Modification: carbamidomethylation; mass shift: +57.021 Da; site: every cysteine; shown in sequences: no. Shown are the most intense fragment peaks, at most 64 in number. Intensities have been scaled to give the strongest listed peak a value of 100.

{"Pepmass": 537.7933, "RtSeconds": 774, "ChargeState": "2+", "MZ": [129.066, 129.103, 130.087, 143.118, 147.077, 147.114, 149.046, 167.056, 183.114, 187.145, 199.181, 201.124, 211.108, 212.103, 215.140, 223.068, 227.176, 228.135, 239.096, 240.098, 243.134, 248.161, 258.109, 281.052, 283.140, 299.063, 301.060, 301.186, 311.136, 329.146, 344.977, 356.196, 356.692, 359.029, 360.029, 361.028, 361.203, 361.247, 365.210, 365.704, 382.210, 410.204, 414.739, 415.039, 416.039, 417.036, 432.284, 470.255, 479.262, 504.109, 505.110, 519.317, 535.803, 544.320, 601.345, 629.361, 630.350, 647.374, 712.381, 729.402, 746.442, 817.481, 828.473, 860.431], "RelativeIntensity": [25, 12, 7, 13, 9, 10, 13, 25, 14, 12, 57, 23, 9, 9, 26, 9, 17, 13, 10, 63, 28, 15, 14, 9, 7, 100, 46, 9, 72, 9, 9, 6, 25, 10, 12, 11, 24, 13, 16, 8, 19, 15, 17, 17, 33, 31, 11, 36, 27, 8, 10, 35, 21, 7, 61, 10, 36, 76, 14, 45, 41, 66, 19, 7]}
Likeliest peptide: Q(+0.98)QAVQSALTK
Estimated confidence: strong
Other candidates: QQ(+0.98)AVQSALTK (very weak)
The doubt is over which residue is modified.
Precursor error: +0.3 ppm; Share of listed intensity explained: 35%; From protein: Apoptosis-stimulating of p53 protein 2 (TP53BP2, Q13625); Organism: Homo sapiens; Observed mass: 1073.572 Da
Fragment ions under the best match: 147.114 -> y1+, 248.161 -> y2+, 361.247 -> y3+, 432.284 -> y4+, 519.317 -> y5+, 647.374 -> y6+, 746.442 -> y7+, 817.481 -> y8+, 258.109 -> b2+, 329.146 -> b3+, 129.103 -> y1-H2O+, 130.087 -> y1-NH3+, 629.361 -> y6-H2O+, 630.350 -> y6-NH3+, 365.210 -> y7-NH3++, 240.098 -> b2-H2O+, 311.136 -> b3-H2O+, 410.204 -> b4-H2O+

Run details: The sample analysed here came from Homo sapiens. MS2 fragmentation method: HCD.